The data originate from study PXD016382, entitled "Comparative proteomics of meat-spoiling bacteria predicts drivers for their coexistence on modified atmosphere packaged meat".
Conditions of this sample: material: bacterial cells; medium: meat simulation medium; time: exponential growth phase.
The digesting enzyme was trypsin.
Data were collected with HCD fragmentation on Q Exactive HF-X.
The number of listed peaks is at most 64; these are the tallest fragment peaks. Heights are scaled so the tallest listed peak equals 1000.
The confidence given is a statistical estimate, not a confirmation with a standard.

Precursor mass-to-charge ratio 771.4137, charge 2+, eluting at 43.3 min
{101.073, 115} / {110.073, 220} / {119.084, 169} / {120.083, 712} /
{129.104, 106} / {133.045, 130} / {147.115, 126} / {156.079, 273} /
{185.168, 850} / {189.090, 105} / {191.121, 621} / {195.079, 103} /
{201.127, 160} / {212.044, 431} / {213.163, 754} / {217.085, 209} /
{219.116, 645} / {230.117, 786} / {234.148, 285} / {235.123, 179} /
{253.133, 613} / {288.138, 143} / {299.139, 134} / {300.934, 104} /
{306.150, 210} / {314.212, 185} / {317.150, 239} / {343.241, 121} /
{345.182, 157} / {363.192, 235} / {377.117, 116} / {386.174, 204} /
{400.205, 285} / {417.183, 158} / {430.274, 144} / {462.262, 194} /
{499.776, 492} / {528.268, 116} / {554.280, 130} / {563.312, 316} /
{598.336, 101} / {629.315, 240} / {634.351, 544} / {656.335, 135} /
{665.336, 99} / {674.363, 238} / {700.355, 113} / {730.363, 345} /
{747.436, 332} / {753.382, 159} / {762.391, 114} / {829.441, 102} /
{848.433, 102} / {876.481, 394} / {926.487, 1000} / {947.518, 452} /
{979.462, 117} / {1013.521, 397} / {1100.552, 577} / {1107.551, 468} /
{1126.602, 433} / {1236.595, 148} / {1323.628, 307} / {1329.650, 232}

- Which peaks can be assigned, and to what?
  * 156.079 = y1+
* 253.133 = y2+
* 400.205 = y3+
* 528.268 = y4+
* 629.315 = y5+
* 730.363 = y6+
* 829.441 = y7+
* 926.487 = y8+
* 1013.521 = y9+
* 1100.552 = y10+
* 665.336 = y12++
* 213.163 = b2+
* 314.212 = b3+
* 235.123 = y2-H2O+
* 656.335 = y12-H2O++
* 185.168 = a2+
* 299.139 = internal TQS-H2O
* 317.150 = internal TQS
* 674.363 = internal PVTTQF
* 101.073 = imm. Q
* 110.073 = imm. H
* 120.083 = imm. F

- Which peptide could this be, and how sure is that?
  IVTQSSPVTTQFPH
P(correct): 0.99

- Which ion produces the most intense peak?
  The ion y8+ gives the peak at m/z 926.487; it corresponds to the last 8 residues (PVTTQFPH), charge 1+.

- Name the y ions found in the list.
  y1, y2, y3, y4, y5, y6, y7, y8, y9, y10 and y12.

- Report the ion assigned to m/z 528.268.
  For m/z 528.268, the assignment is y4+: the last 4 residues (QFPH), charge 1+.